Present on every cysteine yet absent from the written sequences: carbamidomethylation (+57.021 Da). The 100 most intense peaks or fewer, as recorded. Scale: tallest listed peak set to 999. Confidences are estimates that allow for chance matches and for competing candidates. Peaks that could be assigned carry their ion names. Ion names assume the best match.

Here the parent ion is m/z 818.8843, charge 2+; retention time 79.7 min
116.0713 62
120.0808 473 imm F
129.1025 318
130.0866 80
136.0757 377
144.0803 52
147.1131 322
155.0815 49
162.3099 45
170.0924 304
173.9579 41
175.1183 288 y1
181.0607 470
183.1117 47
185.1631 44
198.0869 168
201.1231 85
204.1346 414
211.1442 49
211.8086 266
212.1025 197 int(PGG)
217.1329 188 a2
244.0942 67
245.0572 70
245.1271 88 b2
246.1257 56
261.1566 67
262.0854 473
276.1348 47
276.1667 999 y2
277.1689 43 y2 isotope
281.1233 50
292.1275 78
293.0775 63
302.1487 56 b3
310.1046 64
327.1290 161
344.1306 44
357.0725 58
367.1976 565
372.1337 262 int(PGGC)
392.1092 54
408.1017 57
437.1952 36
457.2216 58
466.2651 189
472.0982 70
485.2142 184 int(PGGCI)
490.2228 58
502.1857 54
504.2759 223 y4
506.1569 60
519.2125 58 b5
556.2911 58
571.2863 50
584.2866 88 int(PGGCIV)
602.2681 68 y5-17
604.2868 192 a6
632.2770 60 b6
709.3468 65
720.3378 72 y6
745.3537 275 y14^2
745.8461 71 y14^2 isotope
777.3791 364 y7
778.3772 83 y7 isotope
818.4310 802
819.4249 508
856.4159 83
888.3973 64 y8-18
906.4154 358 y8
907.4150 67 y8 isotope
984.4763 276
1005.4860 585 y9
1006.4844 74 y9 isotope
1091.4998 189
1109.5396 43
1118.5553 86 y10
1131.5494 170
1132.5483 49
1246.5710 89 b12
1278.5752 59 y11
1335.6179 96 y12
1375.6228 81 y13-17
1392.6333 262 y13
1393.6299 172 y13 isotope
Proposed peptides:
- FPGGCIVEGTDLDTR - 99%
Modifications: only the fixed ones
Calculated mass: 1635.7563 Da
Matched intensity: 44%
Precursor neutral mass: 1635.754 Da

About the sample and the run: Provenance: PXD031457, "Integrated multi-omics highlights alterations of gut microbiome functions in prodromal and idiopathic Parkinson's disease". Multi-omics study (metagenomics, metatranscriptomics, metabolomics and metaproteomics) of fecal microbiomes from people with Parkinson's disease, people with idiopathic REM sleep behaviour disorder (a prodrome of Parkinson's disease) and healthy controls. These runs are label-free metaproteomics of stool samples, aimed at functional differences of the gut microbiome between the groups. Sample conditions: organism: human gut metagenome; material: feces. Digestion of the proteins employed trypsin. Measurements were performed with Q Exactive HF as the instrument.